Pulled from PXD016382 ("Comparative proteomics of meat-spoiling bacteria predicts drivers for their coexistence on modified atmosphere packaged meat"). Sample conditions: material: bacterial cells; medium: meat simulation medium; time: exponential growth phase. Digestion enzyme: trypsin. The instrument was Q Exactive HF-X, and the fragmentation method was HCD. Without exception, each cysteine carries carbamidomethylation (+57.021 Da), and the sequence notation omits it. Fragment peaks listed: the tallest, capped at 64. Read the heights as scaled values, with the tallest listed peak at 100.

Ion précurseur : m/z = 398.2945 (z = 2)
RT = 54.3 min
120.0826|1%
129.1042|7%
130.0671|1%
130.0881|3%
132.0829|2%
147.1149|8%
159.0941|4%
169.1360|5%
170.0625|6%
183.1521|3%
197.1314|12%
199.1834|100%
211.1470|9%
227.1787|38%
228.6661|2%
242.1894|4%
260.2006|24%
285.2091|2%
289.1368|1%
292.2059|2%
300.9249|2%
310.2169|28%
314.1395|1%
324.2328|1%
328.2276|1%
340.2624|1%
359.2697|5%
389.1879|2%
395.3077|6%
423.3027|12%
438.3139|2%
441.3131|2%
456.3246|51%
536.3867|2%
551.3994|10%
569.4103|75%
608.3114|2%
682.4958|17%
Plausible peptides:
- LILPVLK, confident
Formula: C40H74N8O8 | Mass error: +14.4 ppm | Explained intensity: 90% | Observed mass: 794.574 Da
Assignments:
ion	m/z
a2	199.1834
y5	569.4103
y4	456.3246
b2	227.1787
int(LPV)	310.2169
y2	260.2006
y6	682.4958
int(PV)	197.1314
int(ILPV)	423.3027
int(LP)	211.1470
y1	147.1149
y1-18	129.1042
int(PV-28)	169.1360
y3	359.2697
y2-18	242.1894
y1-17	130.0881
int(LP-28)	183.1521
y4^2	228.6661
y5^2	285.2091
b5	536.3867
y4-18	438.3139
int(ILP)	324.2328
b3	340.2624